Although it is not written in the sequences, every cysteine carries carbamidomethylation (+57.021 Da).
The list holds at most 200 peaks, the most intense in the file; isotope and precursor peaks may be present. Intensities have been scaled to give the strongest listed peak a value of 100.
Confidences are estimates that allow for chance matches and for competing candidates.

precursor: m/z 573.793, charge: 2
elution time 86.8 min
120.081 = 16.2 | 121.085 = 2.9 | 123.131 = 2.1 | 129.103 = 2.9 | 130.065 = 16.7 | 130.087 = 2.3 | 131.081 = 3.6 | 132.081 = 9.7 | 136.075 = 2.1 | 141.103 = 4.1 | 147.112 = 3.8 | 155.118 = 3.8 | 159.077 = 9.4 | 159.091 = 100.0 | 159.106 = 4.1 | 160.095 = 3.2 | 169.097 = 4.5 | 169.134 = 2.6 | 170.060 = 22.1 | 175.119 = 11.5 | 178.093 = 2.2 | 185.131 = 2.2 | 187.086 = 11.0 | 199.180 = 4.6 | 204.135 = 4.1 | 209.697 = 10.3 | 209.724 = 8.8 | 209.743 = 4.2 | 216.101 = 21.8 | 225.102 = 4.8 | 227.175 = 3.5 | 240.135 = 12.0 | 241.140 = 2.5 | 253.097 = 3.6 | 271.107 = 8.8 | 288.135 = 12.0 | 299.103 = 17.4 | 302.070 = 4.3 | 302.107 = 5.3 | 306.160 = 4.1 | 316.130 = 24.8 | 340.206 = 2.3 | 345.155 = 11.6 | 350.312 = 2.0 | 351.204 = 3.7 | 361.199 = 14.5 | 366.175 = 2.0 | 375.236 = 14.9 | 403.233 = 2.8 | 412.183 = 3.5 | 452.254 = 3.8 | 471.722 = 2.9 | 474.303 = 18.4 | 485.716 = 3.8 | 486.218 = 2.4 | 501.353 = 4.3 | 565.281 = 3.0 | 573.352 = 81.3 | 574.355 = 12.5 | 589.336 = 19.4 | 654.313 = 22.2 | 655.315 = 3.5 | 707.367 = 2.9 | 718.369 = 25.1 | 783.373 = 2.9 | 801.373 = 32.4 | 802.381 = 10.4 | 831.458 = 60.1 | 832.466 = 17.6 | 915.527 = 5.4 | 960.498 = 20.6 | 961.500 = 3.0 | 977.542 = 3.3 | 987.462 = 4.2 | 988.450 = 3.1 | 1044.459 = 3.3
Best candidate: WELEDVSLR (prob. 0.99)
Elemental formula: C51H79N13O17
Bonds covered: 7 of 8
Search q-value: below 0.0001
Source protein: GTP diphosphokinase (BSQ49_06605, A0A3S6QPB9)
Position in protein: 185-193
Precursor neutral mass: 1145.571 Da
Order not fixed by the main ion series: S7-L8
Fragment ions: imm. W = 159.09 | imm. W 13C = 160.10 | y1 = 175.12 | a2 = 288.14 | b2 = 316.13 | y3 = 375.24 | y4 = 474.30 | parent-17^2 = 565.28 | y5 = 589.34 | y6 = 718.37 | y7 = 831.46 | y7 13C = 832.47 | y8 = 960.50 | y8 13C = 961.50
Probably mixed in: TGWFSDTFGK, 2+, precursor 573.27. Ions: y1 = 147.11 | b2 = 159.08 | y2 = 204.14 | b3 = 345.16 | y3 = 351.20 | y4 = 452.25 | y6 = 654.31 | y7 = 801.37 | y8 = 987.46

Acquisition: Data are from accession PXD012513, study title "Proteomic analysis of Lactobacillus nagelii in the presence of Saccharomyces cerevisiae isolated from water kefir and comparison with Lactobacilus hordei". Sample conditions: organism: Liquorilactobacillus hordei; strain: TMW 1.1822; material: whole culture cells; treatment: none (single culture); time: 10 hour; medium: water kefir medium. Enzymatic digestion was performed using trypsin. MS instrument: Q Exactive HF | fragmentation: HCD.